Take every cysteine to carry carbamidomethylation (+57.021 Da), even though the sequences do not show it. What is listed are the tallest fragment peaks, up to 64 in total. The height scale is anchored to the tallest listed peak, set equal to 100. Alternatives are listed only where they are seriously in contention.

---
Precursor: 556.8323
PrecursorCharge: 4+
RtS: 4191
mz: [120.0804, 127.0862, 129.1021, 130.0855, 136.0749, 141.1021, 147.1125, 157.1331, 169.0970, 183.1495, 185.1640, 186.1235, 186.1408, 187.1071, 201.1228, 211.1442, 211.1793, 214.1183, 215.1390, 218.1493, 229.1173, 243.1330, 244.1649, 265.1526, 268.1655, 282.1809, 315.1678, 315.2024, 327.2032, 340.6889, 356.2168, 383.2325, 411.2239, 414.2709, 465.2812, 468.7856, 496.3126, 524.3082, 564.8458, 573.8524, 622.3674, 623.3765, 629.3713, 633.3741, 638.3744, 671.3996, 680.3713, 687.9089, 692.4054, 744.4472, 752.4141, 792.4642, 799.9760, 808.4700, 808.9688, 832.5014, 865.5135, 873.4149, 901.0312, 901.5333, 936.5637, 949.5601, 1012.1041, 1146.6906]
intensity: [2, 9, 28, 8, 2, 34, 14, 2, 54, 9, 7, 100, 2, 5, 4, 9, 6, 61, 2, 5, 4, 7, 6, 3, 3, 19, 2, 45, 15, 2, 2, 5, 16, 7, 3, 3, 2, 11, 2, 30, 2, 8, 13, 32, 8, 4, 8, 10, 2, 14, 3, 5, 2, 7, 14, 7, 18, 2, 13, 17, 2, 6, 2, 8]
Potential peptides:
1. NVIPALELVEPIKKHEVPAK, probability 0.99
Cleavages seen: 16 of 19
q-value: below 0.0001
Precursor neutral mass: 2223.300 Da
Order not fixed by the main ion series: N1-V2, P11-I12, H15-E16
Peak annotations: {"y1-H2O+": 129.10, "y1-NH3+": 130.09, "internal-PA-CO": 141.10, "y1+": 147.11, "internal-PA": 169.10, "internal-IP-CO": 183.15, "a2+": 186.12, "y2-NH3+": 201.12, "internal-IP": 211.14, "b2+": 214.12, "internal-LE-CO": 215.14, "y2+": 218.15, "internal-VE": 229.12, "internal-LE": 243.13, "internal-VPA": 268.17, "internal-IPA": 282.18, "y3+": 315.20, "b3+": 327.20, "y6++": 340.69, "internal-LEL": 356.22, "internal-PALE": 411.22, "y4+": 414.27, "y8++": 468.79, "internal-PALEL": 524.31, "y10-H2O++": 564.85, "y10++": 573.85, "internal-PALELV": 623.38, "y11-H2O++": 629.37, "y17+++": 633.37, "y11++": 638.37, "y6+": 680.37, "y12++": 687.91, "y13++": 744.45, "y7+": 808.47, "y14++": 808.97, "y15++": 865.51, "y16++": 901.03, "y16++ iso1": 901.53, "y8+": 936.56, "y10+": 1146.69}

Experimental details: The sample was obtained from Homo sapiens. Experimental condition: strain: LN308 glioblastoma cell line; material: conditioned medium (secretome); medium: serum-free DMEM; extract: ethanol-precipitated proteins, tryptic digest. The protease used was trypsin. Instrument and fragmentation method: Q Exactive, HCD.